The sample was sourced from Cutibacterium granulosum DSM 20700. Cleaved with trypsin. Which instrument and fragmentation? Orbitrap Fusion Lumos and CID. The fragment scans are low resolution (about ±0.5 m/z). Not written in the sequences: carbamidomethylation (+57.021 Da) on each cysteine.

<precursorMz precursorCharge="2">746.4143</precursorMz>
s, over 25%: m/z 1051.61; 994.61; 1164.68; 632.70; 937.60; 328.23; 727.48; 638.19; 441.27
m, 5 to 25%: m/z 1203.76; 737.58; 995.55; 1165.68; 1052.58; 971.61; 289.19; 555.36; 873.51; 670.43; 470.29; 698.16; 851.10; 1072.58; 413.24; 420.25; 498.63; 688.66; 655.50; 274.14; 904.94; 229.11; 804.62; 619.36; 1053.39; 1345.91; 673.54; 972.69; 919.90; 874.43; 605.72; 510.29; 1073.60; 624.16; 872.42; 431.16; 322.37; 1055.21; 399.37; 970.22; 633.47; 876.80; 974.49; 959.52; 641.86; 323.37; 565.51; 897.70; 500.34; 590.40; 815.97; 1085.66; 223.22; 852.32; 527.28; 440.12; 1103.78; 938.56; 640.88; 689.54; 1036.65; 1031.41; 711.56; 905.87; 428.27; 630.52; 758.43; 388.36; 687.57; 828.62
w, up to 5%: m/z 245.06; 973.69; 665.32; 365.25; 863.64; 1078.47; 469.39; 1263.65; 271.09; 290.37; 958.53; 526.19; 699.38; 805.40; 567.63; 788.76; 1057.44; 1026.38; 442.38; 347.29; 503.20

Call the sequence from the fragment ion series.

Converting the precursor at m/z 746.4143 (2+) to neutral mass gives 1490.814 Da.

y fragments, read from the C-terminus, starting with one water and one proton (19.018):
y(n) 289.19: +270.17 = a gap consistent with N + R
y(n) 420.25: +131.06 = M
y(n) 670.43: +250.18 = a gap consistent with H + L/I, or S + Y
y(n) 727.48: +57.05 = G
y(n) 937.60: +210.12 = a gap consistent with L/I + P
y(n) 994.61: +57.01 = G
y(n) 1051.61: +57.00 = G
y(n) 1164.68: +113.07 = L/I
From the last y ion to the whole peptide (MH+): 327.14 = an unassigned stretch

b series, read from the N-terminus, beginning at a proton (1.007):
b2 229.11: +228.10 = a gap consistent with D + L/I, or E + V, or M + P, or N + N
b3 328.23: +99.12 = V
b4 441.27: +113.04 = L/I
b(n) 555.36: +114.09 = a mass that would fit N, or G + G
b(n) 959.52: +404.16 = an unassigned stretch
b(n) 1072.58: +113.06 = L/I
b(n) 1203.76: +131.18 = M
b(n) 1345.91: +142.15 = a mass that would fit A + A
From: last b ion; to: whole peptide (MH+ - H2O); difference: 127.90 = K/Q

Joining the ladders at b 959.52 and y 670.43: 137.12 = H

These singly charged ions give only part of the sequence: [228.10 Da]VLGG[210.12 Da]GHLM[142.15 Da](K/Q). Leu and Ile weigh the same, so both are written L.

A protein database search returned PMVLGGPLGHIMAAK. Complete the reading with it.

Gap 228.10 -> PM (228.093)
Gap 210.12 -> PL (210.137)
Gap 142.15 -> AA (142.074)
The peptide's calculated mass is 1490.810 Da.

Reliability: 99%
Peak assignments: y(3) 289.19, y(4) 420.25, y(6) 670.43, y(7) 727.48, y(9) 937.60, y(9)^2+ 469.39, y(10) 994.61, y(11) 1051.61, y(12) 1164.68, y(13)^2+ 632.70, y(14)^2+ 698.16, b(2) 229.11, b(3) 328.23, b(4) 441.27, b(6) 555.36, b(10) 959.52, b(11) 1072.58, b(12) 1203.76, b(14) 1345.91, b(14)^2+ 673.54, a(4) 413.24, a(5) 470.29, a(6) 527.28, precursor-18^2+ 737.58, b(4) 13C 442.38, y(9) 13C 938.56, y(10) 13C 995.55, y(11) 13C 1052.58, b(11) 13C 1073.60, y(12) 13C 1165.68